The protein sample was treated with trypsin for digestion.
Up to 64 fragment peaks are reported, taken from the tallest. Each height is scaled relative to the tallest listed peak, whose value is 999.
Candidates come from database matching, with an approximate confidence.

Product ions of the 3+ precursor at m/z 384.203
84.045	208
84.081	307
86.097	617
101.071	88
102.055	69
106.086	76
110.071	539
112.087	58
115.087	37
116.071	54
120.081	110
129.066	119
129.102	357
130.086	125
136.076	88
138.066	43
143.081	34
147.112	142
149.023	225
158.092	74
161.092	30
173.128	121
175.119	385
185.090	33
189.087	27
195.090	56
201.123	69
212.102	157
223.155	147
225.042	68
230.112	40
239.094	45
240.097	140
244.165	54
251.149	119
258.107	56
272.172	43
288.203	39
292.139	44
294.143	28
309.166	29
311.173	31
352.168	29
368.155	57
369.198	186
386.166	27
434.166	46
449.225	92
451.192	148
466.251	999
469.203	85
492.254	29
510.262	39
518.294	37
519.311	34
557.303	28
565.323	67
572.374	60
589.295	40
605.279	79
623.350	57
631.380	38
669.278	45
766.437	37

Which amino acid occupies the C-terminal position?
Residue: arginine (R).

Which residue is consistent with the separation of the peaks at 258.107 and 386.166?
The distance between the peaks is 128.059, which fits the residue mass of glutamine (Q), 128.059.

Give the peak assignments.
- 175.119: y1 +R
- 369.198: y3 +GH
- 466.251: y4 +P
- 565.323: y5 +V
- 258.107: b2 +EQ
- 386.166: b3 +Q
- 158.092: y1-NH3
- 449.225: y4-NH3
- 240.097: b2-H2O
- 368.155: b3-H2O
- 469.203: b4-H2O
- 102.055: a1
- 230.112: a2
- 292.139: int(PGH)
- 84.045: imm. E-H2O
- 101.071: imm. Q
- 110.071: imm. H
- 112.087: imm. R-NH3

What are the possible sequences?
1) EQQTVVPGHR (prob. 0.99)

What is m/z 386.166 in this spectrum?
The peak at m/z 386.166 is the ion b3, which here means the first 3 residues (EQQ), charge 1+.

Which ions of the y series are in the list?
y1, y3, y4 and y5.

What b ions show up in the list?
b2 and b3.

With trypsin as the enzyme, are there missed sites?
Count: 0.